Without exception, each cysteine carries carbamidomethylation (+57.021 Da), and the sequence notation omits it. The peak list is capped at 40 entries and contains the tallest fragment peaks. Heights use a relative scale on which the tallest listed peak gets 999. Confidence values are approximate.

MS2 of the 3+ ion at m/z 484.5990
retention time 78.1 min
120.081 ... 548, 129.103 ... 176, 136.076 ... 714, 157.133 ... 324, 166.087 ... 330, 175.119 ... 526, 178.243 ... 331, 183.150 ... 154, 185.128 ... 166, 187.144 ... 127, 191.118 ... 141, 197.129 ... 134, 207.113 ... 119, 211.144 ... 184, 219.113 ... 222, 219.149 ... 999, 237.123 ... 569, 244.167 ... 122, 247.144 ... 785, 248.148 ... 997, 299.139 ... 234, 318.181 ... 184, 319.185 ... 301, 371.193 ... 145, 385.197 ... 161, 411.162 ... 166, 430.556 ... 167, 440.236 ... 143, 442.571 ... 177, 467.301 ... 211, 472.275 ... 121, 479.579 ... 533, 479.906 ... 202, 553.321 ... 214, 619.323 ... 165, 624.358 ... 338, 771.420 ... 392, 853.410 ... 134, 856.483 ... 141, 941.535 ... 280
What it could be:
1. LAYYGLFALQHR, firm, 99%
Calculated mass: 1450.7721 Da
Precursor error: +2.1 ppm
Backbone bonds with an ion: 7 of 11
Marked peaks: 120.081 Imm-F; 136.076 Imm-Y; 157.133 a2; 175.119 y1; 185.128 b2; 318.181 int GLF; 440.236 y3; 553.321 y4; 624.358 y5; 771.420 y6; 941.535 y8

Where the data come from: Source organism: Moorella thermoacetica ATCC 39073. Sample details: strain: ATCC 39073. Digestion was done with trypsin. Acquisition: HCD on Orbitrap Fusion Lumos.